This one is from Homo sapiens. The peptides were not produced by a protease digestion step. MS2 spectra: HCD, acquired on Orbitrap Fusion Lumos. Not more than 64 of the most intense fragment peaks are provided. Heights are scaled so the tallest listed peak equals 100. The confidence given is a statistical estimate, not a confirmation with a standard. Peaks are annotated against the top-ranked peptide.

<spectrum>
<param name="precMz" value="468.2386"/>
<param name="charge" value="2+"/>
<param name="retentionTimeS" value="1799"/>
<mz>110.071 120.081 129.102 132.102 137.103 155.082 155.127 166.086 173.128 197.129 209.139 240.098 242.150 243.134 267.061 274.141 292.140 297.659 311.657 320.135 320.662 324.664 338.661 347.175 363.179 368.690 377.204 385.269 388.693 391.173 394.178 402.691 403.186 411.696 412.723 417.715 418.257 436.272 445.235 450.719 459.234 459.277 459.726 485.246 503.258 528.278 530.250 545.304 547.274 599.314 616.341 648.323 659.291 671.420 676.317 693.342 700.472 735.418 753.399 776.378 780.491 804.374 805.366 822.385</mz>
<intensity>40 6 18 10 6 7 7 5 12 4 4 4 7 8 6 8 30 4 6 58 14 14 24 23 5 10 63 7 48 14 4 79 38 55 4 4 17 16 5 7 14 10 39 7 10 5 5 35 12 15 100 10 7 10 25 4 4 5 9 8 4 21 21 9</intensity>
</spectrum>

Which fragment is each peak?
132.102 [y1], 545.304 [y4], 616.341 [y5], 753.399 [y6], 377.204 [y6^2], 412.723 [y7^2], 320.135 [b3], 391.173 [b4], 547.274 [b5], 274.141 [b5^2], 676.317 [b6], 338.661 [b6^2], 804.374 [b7], 402.691 [b7^2], 242.150 [y2-H2O], 243.134 [y2-NH3], 528.278 [y4-NH3], 599.314 [y5-NH3], 368.690 [y6-NH3^2], 530.250 [b5-NH3], 659.291 [b6-NH3], 394.178 [b7-NH3^2], 155.082 [a2], 292.140 [a3], 363.179 [a4], 648.323 [a6], 776.378 [a7], 459.234 [p-H2O^2], 459.726 [p-NH3^2], 485.246 [AREQ internal], 110.071 [imm H]

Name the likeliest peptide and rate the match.
[Gln->pyro-Glu]-QAHAREQL
Chance of being right: 99%

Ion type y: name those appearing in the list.
y1, y4, y5, y6 and y7.